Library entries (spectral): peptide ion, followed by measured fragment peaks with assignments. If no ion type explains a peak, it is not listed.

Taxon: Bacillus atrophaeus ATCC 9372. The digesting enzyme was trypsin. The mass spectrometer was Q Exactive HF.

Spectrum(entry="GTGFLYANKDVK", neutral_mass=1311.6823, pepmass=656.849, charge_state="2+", masses=[120.081, 129.102, 130.086, 131.081, 136.076, 147.113, 159.076, 177.102, 198.087, 205.097, 246.181, 335.170, 361.206, 363.166, 458.241, 577.816, 628.336, 639.320, 674.383, 837.445, 950.528, 1067.516], heights=[565, 652, 192, 127, 161, 583, 189, 134, 298, 154, 816, 412, 111, 238, 145, 130, 290, 227, 451, 999, 544, 228], ion=["Imm-F", "y1-18", "y1-17", "a2", "Imm-Y", "y1", "b2", "int GF-28", "b3-18", "int GF", "y2", "a4", "y3", "b4", "b5-18", "y10(2+)", "y11(2+)", "b6", "y6", "y7", "y8", "b10"])
Confidence in the match: confident, 99%

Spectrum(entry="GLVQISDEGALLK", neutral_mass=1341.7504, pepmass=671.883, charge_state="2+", masses=[101.071, 129.102, 130.086, 143.117, 147.112, 171.112, 214.154, 228.133, 242.149, 260.195, 270.180, 373.280, 398.239, 501.337, 528.290, 630.379, 745.409, 832.438, 945.521, 1056.557, 1073.580, 1172.644], heights=[124, 164, 73, 284, 151, 468, 102, 563, 89, 134, 368, 130, 148, 164, 261, 242, 201, 999, 805, 332, 279, 64], ion=["Imm-Q", "y1-18", "y1-17", "a2", "y1", "b2", "int QI-28", "int VQ", "int QI", "y2", "b3", "y3", "b4", "y5", "y10-18(2+)", "y6", "y7", "y8", "y9", "y10-17", "y10", "y11"])
Confidence in the match: confident, 99%

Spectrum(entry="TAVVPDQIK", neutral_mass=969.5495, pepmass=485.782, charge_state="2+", masses=[70.066, 72.081, 74.060, 84.045, 84.081, 86.097, 101.071, 129.102, 145.097, 147.112, 155.081, 171.113, 171.148, 173.092, 199.143, 272.160, 300.669, 341.145, 371.230, 388.256, 454.227, 503.278, 600.334, 699.402, 798.467], heights=[93, 537, 135, 58, 195, 300, 127, 190, 693, 89, 58, 48, 219, 968, 84, 508, 170, 372, 77, 84, 140, 61, 999, 251, 179], ion=["Imm-P", "Imm-V", "a1", "Imm-Q-17", "Imm-K-17", "Imm-L/I", "Imm-Q", "y1-18", "a2", "y1", "b2-18", "int AV", "int VV-28", "b2", "int VV", "b3", "y5(2+)", "int PDQ", "b4", "y3", "int PDQI", "y4", "y5", "y6", "y7"])
Confidence in the match: confident, 99%

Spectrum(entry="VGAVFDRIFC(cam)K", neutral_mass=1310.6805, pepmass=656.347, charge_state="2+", masses=[101.071, 120.081, 129.065, 129.102, 130.086, 133.042, 143.118, 147.112, 157.097, 171.112, 228.133, 307.142, 454.212, 493.251, 542.783, 578.302, 606.807, 723.394, 838.424, 977.553, 985.489, 1005.541, 1212.612], heights=[164, 350, 132, 564, 151, 111, 283, 545, 487, 234, 910, 352, 141, 134, 222, 190, 406, 190, 154, 113, 999, 302, 191], ion=["int GA-28", "Imm-F", "int GA", "a2", "y1-17", "Imm-C(cam)", "int AV-28", "y1", "b2", "int AV", "b3", "y2", "y3", "y7(2+)", "y8(2+)", "y9(2+)", "y10(2+)", "y5", "y6", "a9", "y7", "b9", "y10"])
Confidence in the match: confident, 99%

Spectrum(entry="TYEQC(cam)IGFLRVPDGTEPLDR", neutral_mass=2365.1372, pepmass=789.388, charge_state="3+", masses=[175.119, 237.123, 247.106, 265.117, 394.159, 500.279, 627.820, 684.367, 757.887, 786.411, 787.400, 842.948, 922.967, 978.483, 986.999, 999.471, 1051.510], heights=[308, 999, 115, 471, 125, 203, 136, 106, 132, 841, 579, 311, 462, 240, 278, 248, 400], ion=["y1", "a2", "b2-18", "b2", "b3", "y4", "y11(2+)", "y12(2+)", "y13(2+)", "y14(2+)", "y7", "y15(2+)", "y16(2+)", "y17-17(2+)", "y17(2+)", "y9", "y18(2+)"])
Confidence in the match: confident, 99%